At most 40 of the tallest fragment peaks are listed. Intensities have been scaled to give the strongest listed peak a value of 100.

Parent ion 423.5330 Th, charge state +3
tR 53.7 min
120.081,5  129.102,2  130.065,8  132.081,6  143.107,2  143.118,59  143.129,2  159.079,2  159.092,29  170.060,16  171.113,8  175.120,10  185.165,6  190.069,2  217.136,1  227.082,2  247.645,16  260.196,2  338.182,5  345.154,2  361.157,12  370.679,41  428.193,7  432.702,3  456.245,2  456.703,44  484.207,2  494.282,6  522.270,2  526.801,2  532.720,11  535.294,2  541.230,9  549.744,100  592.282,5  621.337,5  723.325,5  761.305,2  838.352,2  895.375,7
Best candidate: GIWGDMDRYR (prob. 0.99)
Mods: none | Precursor error: +0.3 ppm | Explained intensity: 78% | Bond coverage: 7 of 9 | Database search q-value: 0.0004
Annotation: {"175.120": "y1", "338.182": "y2", "494.282": "y3", "247.645": "y3 2+", "370.679": "y5 2+", "428.193": "y6 2+", "456.703": "y7 2+", "549.744": "y8 2+", "171.113": "b2", "592.282": "y4-NH3", "723.325": "y5-NH3", "838.352": "y6-NH3", "895.375": "y7-NH3", "541.230": "y8-NH3 2+", "143.118": "a2", "159.092": "immonium W"}

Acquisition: The enzyme used for digestion was trypsin. Fragment spectra were generated by HCD and measured on Q Exactive.